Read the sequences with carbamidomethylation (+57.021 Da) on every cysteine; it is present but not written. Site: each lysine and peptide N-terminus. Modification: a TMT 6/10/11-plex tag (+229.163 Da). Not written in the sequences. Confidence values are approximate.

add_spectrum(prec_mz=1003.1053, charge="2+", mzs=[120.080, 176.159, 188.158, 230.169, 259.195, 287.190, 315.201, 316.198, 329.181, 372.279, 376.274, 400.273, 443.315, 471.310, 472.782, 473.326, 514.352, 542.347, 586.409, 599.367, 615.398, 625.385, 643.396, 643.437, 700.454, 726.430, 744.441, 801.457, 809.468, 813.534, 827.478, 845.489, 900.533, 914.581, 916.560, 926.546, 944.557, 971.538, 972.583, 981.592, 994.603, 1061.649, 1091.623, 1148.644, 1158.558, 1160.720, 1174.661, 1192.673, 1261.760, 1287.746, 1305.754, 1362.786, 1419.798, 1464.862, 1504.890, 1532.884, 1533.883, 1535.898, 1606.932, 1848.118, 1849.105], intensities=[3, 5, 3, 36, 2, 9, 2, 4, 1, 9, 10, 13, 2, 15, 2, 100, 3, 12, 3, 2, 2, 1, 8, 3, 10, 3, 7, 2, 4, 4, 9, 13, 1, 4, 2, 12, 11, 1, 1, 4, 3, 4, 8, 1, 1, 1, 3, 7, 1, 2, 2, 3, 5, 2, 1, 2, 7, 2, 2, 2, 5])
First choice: GIAATTTVFTLGGIPK (99%)
Elemental formula: C87[13C]8H159N19[15N]2O25; Error: -3.2 ppm; Cleavages seen: 15 of 15; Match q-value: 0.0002; From protein: Neogenin/DCC (A0A0A7LUI7); Position in protein: 638-653; Taxon: Nematostella vectensis
Annotation: 473.326 [y2], 230.169 [whole tag], 471.310 [b3], 400.273 [b2], 845.489 [b7], 542.347 [b4], 926.546 [b8-H2O], 944.557 [b8], 700.454 [y5], 376.274 [y1], 287.190 [b1], 827.478 [b7-H2O], 372.279 [a2], 1091.623 [b9], 643.396 [b5], 744.441 [b6], 1192.673 [b10], 1419.798 [b13], 1061.649 [y8], 914.581 [y7], 813.534 [y6], 120.080 [imm(F)], 1174.661 [b10-H2O], 586.409 [y3], 643.437 [y4], 726.430 [b6-H2O], 514.352 [a4], 1362.786 [b12], 443.315 [a3], 1287.746 [b11-H2O], 916.560 [a8], 1305.754 [b11], 1532.884 [b14], 615.398 [a5], 259.195 [a1], 1160.720 [y9], 1261.760 [y10], 329.181 [int(TLGG)], 625.385 [b5-H2O], 1504.890 [a14]

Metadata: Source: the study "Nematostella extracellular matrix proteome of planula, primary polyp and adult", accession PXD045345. Source organism: Nematostella vectensis. The sample: material: decellularized mesoglea (extracellular matrix). Enzyme used for proteolysis: trypsin. The instrument was Q Exactive.